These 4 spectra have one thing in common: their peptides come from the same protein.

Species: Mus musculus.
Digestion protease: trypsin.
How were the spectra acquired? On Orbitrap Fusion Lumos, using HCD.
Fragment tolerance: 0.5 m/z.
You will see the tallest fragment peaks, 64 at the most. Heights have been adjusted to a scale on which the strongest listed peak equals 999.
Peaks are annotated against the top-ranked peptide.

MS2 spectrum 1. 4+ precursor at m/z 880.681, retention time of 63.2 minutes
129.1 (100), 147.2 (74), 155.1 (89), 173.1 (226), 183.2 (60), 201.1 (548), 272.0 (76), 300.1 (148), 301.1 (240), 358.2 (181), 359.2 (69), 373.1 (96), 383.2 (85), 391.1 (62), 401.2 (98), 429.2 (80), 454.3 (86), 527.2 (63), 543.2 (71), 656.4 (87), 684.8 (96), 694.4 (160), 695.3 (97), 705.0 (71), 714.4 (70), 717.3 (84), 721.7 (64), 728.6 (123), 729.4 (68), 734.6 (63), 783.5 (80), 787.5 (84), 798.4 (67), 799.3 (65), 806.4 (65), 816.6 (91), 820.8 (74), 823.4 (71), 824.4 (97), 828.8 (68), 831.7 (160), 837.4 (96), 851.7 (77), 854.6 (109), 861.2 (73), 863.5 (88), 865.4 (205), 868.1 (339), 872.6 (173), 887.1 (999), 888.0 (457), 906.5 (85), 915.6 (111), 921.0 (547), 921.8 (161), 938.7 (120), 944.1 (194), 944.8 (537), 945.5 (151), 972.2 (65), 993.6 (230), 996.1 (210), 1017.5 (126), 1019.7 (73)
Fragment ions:
  147.2 y(1)
  301.1 y(3)
  358.2 y(4)
  429.2 y(5)
  694.4 y(8)
  823.4 y(9)
  854.6 y(25)+++
  887.1 y(26)+++
  944.1 y(28)+++
  201.1 b(2)
  300.1 b(3)
  401.2 b(4)
  543.2 b(6)
  129.1 y(1)-H2O
  806.4 y(9)-NH3
  383.2 b(4)-H2O
  454.3 b(5)-H2O
  173.1 a(2)
Putative peptide: AEVTAAM[+15.9949]ATPARPGTTEDATERPLQDEPPAAGPGK
Probability: 0.98

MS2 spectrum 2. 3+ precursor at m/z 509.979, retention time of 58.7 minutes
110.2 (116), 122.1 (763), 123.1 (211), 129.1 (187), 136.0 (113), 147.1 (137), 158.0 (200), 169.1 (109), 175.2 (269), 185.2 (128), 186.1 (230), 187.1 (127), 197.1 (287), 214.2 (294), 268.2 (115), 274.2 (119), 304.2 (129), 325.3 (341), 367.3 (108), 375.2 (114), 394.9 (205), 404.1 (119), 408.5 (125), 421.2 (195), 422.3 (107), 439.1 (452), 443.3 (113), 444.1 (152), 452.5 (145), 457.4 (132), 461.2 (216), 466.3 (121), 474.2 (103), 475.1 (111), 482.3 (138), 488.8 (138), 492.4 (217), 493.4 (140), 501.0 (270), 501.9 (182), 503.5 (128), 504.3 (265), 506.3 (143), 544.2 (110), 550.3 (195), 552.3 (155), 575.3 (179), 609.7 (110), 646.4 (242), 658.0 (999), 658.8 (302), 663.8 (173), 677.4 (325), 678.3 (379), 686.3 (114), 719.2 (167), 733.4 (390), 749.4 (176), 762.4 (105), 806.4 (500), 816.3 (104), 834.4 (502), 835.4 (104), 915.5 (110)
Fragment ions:
  175.2 y(1)
  488.8 y(9)++
  609.7 y(11)++
  658.0 y(12)++
  214.2 b(2)
  552.3 b(5)
  325.3 b(6)++
  762.4 b(7)
  544.2 b(10)++
  677.4 b(13)++
  197.1 b(2)-NH3
  186.1 a(2)
  421.2 b(4)-H2O or b(8)-H2O++
  439.1 b(4) or y(12)+++
  504.3 precursor-H2O+++
Putative peptide: GRPQLPLPARPVAR
Probability: 0.99

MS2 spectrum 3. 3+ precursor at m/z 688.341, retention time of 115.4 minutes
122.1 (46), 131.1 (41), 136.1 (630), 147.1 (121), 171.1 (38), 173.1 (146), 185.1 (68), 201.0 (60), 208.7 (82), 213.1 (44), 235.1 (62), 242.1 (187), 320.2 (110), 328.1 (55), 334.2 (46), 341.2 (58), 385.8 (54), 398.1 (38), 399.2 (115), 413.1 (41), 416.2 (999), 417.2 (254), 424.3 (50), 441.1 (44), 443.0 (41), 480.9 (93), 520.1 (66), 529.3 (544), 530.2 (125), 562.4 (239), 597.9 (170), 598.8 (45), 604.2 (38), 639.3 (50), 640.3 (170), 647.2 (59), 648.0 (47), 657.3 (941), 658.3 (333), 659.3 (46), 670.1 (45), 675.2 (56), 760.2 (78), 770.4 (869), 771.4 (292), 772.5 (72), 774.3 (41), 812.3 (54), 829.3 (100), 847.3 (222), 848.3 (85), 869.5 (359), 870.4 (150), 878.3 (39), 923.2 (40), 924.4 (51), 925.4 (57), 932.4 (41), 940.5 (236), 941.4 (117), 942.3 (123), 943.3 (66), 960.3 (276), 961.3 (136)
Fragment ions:
  416.2 y(4)
  208.7 y(4)++
  529.3 y(5)
  657.3 y(6)
  770.4 y(7)
  385.8 y(7)++
  869.5 y(8)
  940.5 y(9)
  201.0 b(2)
  520.1 b(5)
  847.3 b(8)
  960.3 b(9)
  480.9 b(9)++
  562.4 b(10)++
  597.9 b(11)++
  647.2 b(12)++
  398.1 y(4)-H2O
  399.2 y(4)-NH3
  639.3 y(6)-H2O
  640.3 y(6)-NH3
  829.3 b(8)-H2O
  942.3 b(9)-H2O
  173.1 a(2)
  136.1 imm Y
  417.2 y(4) M+1
  530.2 y(5) M+1
  658.3 y(6) M+1
  771.4 y(7) M+1
  848.3 b(8) M+1
  870.4 y(8) M+1
  941.4 y(9) M+1
  943.3 b(9)-H2O M+1
  961.3 b(9) M+1
Putative peptide: SIGM[+15.9949]DPDDIYAVIQIPGSR
Probability: 0.99

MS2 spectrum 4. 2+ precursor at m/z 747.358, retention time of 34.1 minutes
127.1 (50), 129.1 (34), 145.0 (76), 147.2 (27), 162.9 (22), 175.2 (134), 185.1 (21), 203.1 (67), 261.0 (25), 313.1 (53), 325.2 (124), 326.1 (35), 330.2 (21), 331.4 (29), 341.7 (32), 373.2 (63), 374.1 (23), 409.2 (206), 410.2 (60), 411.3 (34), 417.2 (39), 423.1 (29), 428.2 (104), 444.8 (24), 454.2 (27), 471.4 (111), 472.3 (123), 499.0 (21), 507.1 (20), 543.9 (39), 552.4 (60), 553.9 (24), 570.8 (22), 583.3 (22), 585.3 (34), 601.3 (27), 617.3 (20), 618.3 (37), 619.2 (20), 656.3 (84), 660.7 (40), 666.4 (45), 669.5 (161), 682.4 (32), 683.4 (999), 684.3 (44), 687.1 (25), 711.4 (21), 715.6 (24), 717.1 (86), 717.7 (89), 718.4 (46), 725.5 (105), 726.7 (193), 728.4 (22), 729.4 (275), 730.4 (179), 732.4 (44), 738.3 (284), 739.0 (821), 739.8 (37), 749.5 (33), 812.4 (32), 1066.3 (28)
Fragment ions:
  175.2 y(1)
  409.2 y(3)
  682.4 y(6)
  1066.3 y(10)
  669.5 y(12)++
  313.1 b(2)
  428.2 b(3)
  683.4 b(6)
  812.4 b(7)
  666.4 b(6)-NH3
  129.1 a(1)
  738.3 precursor-H2O++
  684.3 b(6) M+1
Putative peptide: RRDPTGEASDAYR
Probability: 0.95

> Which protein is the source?
Zinc finger CCHC domain-containing protein 3 (Zcchc3, Q8BPK2).

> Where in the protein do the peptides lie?
GRPQLPLPARPVAR (14-27), RRDPTGEASDAYR (97-109), AEVTAAMATPARPGTTEDATERPLQDEPPAAGPGK (125-159), SIGMDPDDIYAVIQIPGSR (189-207).

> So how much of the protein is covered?
covered=81; length=400 residues; coverage=20%